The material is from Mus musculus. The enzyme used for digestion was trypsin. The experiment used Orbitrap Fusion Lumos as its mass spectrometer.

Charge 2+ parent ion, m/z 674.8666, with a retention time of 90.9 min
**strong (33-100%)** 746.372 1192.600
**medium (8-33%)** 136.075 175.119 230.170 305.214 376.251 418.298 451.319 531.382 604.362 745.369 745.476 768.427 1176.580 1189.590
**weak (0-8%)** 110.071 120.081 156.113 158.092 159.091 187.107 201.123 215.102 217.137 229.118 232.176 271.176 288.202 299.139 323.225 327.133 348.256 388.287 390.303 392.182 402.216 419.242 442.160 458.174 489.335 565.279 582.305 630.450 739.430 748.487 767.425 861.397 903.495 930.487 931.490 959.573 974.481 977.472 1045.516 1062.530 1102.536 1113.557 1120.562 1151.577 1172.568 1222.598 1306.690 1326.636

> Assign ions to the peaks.
y1 +R at 175.119; y2 +L at 288.202; y3 +M at 419.242; y4 +Y at 582.305; y5 +Y at 745.369; b1 +(+304.21)-A at 376.251; b2 +L at 489.335; b3 +D at 604.362; b4 +Y at 767.425; b5 +Y at 930.487; y1-NH3 at 158.092; y2-NH3 at 271.176; y3-NH3 at 402.216; y4-NH3 at 565.279; a1 at 348.256; a4 at 739.430; int LDY at 392.182; int DYY at 442.160; int YYM at 458.174; imm Y at 136.075; tag ion at 305.214

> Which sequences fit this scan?
  (+304.21)-ALDYYMLR [0.99]

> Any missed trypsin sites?
None.